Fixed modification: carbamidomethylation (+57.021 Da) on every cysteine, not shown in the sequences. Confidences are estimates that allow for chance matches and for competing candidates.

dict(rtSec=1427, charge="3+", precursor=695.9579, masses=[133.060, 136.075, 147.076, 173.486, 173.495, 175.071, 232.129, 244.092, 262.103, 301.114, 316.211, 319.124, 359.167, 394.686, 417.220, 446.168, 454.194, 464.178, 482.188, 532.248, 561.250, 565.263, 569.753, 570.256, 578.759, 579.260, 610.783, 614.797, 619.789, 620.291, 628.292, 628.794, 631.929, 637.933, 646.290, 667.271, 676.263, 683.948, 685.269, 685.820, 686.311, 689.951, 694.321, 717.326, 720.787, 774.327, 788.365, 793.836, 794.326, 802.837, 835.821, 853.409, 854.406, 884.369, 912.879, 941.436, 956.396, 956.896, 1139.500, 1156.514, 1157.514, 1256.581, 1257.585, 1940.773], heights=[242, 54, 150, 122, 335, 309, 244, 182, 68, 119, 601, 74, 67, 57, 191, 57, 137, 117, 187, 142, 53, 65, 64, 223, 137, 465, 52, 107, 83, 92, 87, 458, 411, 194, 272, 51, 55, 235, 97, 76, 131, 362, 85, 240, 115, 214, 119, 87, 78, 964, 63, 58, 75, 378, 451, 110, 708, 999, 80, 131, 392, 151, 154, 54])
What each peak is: y4 417.220, y5 532.248, y6 646.290, y7 717.326, y7++ 359.167, y8 788.365, y8++ 394.686, y15++ 774.327, y16++ 802.837, y17++ 884.369, y18++ 912.879, y19++ 956.396, y19+++ 637.933, b2 175.071, b3 262.103, b4 319.124, b5 482.188, b14++ 685.269, b15++ 720.787, y16-H2O++ 793.836, y16-NH3++ 794.326, b3-H2O 244.092, b4-H2O 301.114, b5-H2O 464.178, b14-H2O++ 676.263, a2 147.076, a5 454.194, p-H2O+++ 689.951, imm Y 136.075, y19++ isotope 956.896
Candidates, best first:
- SSSGYGGSDHTDFAANDGGQR (confidence 0.99)
Monoisotopic mass: 2084.8420 Da
Precursor error: +4.7 ppm
Share of listed intensity explained: 56%
Backbone bonds with an ion: 10 of 20
Measured neutral mass: 2084.852 Da
Termini: one end was not made by the enzyme

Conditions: Protein digestion was performed with trypsin. Peptides were fragmented with HCD and the spectra were recorded on Orbitrap Fusion.